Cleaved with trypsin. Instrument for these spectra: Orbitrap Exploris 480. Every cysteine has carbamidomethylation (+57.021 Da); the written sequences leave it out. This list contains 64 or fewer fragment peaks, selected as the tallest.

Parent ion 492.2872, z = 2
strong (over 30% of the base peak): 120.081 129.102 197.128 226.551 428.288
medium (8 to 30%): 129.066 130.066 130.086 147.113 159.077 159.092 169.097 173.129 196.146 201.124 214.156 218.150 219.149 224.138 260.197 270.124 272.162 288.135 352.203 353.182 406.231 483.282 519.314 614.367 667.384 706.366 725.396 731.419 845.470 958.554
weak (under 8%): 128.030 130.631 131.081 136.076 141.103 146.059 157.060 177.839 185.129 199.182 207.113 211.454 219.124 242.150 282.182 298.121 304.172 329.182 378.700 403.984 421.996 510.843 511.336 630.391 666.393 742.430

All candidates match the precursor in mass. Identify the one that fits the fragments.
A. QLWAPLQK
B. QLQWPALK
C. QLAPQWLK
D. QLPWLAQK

B (QLQWPALK).

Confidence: 99%
Identified fragments: y1-H2O at 129.102, y1-NH3 at 130.086, y1 at 147.113, imm(W) at 159.092, a2 at 214.156, b2-H2O at 224.138, b2 at 242.150, y2 at 260.197, internal-PAL at 282.182, b3-H2O at 352.203, b3-NH3 at 353.182, y4 at 428.288, precursor-H2O²⁺ at 483.282, y5 at 614.367, b6-H2O at 706.366, y6-NH3 at 725.396, y6 at 742.430